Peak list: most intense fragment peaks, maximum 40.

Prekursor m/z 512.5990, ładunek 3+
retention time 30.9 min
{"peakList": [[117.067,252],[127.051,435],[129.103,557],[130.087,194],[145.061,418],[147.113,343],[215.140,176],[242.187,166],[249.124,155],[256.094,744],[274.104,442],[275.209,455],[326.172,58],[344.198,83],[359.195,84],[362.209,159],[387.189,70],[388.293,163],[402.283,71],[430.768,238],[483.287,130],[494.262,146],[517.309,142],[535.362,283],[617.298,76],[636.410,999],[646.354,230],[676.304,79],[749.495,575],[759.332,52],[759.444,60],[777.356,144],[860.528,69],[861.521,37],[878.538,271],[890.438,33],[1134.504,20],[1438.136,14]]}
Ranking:
#1 FGREDATLEDVKR (prob. 0.90)
Molecular formula: C65H106N20O23 | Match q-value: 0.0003 | Protein: Multidrug resistance protein 1 (PF3D7_0523000, Q7K6A5) | Protein positions: 1271-1283 | Observed mass: 1534.775 Da | Order taken from the database: F1-A6, K12-R13
Fragment assignments: y3 (402.283), y4 (517.309), b11^2 (617.298), y5 (646.354), b6 (676.304), b7-H2O (759.332), y6 (759.444), b7 (777.356), b8 (890.438), b10 (1134.504)

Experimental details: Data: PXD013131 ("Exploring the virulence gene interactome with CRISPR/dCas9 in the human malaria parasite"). Sampled organism(s): Plasmodium falciparum 3D7. Recorded for this sample: strain: 3D7. Proteins were proteolysed with trypsin. The instrument in this experiment was Q Exactive HF-X; ions were fragmented by HCD.